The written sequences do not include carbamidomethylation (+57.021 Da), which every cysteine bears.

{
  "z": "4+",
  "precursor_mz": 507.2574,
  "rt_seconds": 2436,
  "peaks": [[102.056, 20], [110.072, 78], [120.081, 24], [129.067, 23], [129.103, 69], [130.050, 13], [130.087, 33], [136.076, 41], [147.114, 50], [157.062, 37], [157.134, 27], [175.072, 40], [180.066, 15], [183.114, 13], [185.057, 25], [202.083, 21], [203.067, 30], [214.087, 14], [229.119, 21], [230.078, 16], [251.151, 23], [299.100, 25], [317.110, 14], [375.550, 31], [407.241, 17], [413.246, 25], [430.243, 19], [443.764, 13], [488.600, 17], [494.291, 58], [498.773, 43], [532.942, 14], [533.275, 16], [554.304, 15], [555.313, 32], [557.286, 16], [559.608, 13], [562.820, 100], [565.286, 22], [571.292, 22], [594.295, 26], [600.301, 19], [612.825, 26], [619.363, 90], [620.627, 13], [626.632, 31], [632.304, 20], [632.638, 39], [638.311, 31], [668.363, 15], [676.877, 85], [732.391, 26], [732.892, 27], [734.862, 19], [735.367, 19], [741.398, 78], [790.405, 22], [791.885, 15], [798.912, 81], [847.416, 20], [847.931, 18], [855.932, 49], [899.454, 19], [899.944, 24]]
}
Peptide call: LN[Deamidated]SNDEDIHTANERRLK, 0.98
Modifications: deamidation on N2 | Calculated mass: 2024.9875 Da | Error: +6.4 ppm | Explained intensity: 65% | Protein: Argininosuccinate lyase (ASL, P04424) | Measured neutral mass: 2025.000 Da | Order taken from the database: A11-L16
Peak annotations: 102.056 E immonium; 110.072 H immonium; 129.103 y1-H2O; 130.087 y1-NH3; 147.114 y1; 175.072 internal N[Deamidated]S-CO; 185.057 internal N[Deamidated]S-H2O; 202.083 internal SN; 203.067 internal N[Deamidated]S; 229.119 b2; 230.078 internal ND; 251.151 internal IH; 299.100 internal N[Deamidated]SN-H2O; 317.110 internal N[Deamidated]SN; 375.550 y9+++; 413.246 y10+++; 443.764 y7++; 494.291 y8++; 532.942 y13+++; 533.275 y13+++ 13C; 554.304 y9-NH3++; 562.820 y9++; 619.363 y10++; 638.311 y16+++; 668.363 y11-NH3++; 676.877 y11++; 732.391 y12-H2O++; 732.892 y12-NH3++; 741.398 y12++; 790.405 y13-NH3++; 798.912 y13++; 847.416 y14-NH3++; 855.932 y14++; 899.454 y15++

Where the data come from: Material from Homo sapiens was analysed. Experimental condition: method: Q Exactive, LC-MS/MS. Digestion protease: trypsin. The fragmentation method was HCD.